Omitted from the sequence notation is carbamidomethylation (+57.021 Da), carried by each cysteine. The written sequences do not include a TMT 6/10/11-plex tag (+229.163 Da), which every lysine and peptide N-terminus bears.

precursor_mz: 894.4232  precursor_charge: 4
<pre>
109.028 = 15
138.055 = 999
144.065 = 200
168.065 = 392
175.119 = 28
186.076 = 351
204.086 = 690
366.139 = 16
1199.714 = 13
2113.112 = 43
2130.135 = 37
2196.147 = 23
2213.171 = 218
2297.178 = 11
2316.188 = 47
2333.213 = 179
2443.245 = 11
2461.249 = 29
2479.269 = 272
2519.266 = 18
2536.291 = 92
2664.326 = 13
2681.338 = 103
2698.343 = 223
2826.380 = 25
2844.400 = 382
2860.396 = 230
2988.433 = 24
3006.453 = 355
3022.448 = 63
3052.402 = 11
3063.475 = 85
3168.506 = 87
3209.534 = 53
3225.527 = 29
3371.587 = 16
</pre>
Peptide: unassigned

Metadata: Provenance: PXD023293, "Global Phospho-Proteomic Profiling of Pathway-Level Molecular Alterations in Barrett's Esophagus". The biological material was derived from Homo sapiens. Proteolytic enzyme: trypsin. Spectra were acquired on Q Exactive HF-X. Charge deconvolution was applied to those fragments whose charge was readable.